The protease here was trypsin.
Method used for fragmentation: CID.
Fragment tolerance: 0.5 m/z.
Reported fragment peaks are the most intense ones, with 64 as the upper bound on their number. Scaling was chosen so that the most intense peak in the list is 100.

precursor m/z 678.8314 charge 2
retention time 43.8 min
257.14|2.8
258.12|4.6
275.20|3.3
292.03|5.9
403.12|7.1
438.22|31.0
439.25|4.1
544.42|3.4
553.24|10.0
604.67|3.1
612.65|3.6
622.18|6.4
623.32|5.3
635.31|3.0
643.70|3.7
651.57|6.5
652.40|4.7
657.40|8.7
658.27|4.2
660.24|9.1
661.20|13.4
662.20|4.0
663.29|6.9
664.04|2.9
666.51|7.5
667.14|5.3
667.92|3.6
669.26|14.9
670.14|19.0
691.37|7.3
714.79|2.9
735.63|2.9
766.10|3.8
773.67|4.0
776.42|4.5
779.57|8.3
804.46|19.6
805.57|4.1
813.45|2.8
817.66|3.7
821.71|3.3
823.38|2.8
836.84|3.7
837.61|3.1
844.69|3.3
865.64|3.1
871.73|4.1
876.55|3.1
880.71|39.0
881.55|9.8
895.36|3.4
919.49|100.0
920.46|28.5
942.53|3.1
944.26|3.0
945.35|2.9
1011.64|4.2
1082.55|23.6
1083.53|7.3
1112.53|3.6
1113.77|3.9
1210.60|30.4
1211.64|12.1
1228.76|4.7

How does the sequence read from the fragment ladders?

The precursor at m/z 678.8314 with charge 2+ has a neutral mass of 1355.648 Da.

In the y series, reading runs from the C-terminus and begins at water plus a proton (19.018):
y2 275.20: +256.18 = possibly K/Q + K/Q
y3 438.22: +163.02 = Y
y4 553.24: +115.02 = D
y5 666.51: +113.27 = L/I
y6 813.45: +146.94 = F
y7 942.53: +129.08 = E
Final y -> MH+: 414.13 = unidentified residues

From the N-terminus, the b series, with one proton (1.007) as its origin:
b? 544.42: +543.41 = unidentified residues
b? 691.37: +146.95 = F
b? 804.46: +113.09 = L/I
b? 919.49: +115.03 = D
b? 1082.55: +163.06 = Y
b? 1210.60: +128.05 = K/Q
Subtracting water and the last b ion from MH+: 128.04 = K/Q

Combined: <gap 414.13>EFLDY(K/Q)(K/Q). These steps give only the mass of each gap. L = Leu or Ile.

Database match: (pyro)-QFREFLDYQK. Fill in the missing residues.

The gap of 414.13 is (pyro)-QFR, calculated 414.202.
The peptide's calculated mass is 1355.651 Da.

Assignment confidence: almost certain
Peak identities:
ion	m/z
y2	275.20
y3	438.22
y4	553.24
y5	666.51
y6	813.45
y7	942.53
b4	544.42
b5	691.37
b6	804.46
b7	919.49
b8	1082.55
b9	1210.60
y2-H2O	257.14
y2-NH3	258.12
a6	776.42
prec-H2O++	670.14
y3 iso1	439.25
b6 iso1	805.57
b7 iso1	920.46
b8 iso1	1083.53
b9 iso1	1211.64